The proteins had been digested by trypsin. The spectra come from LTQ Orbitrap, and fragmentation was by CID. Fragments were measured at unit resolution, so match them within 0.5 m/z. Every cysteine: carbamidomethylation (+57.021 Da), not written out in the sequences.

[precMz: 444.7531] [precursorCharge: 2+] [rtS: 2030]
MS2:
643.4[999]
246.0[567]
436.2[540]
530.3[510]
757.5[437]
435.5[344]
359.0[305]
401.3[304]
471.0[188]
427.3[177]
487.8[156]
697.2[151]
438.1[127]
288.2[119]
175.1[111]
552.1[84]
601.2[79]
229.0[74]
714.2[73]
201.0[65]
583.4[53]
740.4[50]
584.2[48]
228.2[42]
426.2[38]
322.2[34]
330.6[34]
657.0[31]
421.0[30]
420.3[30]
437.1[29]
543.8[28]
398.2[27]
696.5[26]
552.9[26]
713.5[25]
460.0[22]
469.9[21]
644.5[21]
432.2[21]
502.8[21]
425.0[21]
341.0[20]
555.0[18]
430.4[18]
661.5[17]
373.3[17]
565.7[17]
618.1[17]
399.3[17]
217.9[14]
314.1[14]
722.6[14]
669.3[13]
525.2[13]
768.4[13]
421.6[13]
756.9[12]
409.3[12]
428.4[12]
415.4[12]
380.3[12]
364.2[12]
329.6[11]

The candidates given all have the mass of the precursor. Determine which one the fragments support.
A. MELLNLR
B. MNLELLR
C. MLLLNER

B, peptide MNLELLR.

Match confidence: 99%
Annotated peaks: 175.1 = y1 +R; 288.2 = y2 +L; 401.3 = y3 +L; 530.3 = y4 +E; 643.4 = y5 +L; 322.2 = y5++; 757.5 = y6 +N; 246.0 = b2 +MN; 359.0 = b3 +L; 601.2 = b5 +EL; 714.2 = b6 +L; 740.4 = y6-NH3; 229.0 = b2-NH3; 341.0 = b3-H2O; 471.0 = b4-NH3; 583.4 = b5-H2O; 697.2 = b6-NH3; 435.5 = parent-H2O++; 644.5 = y5 isotope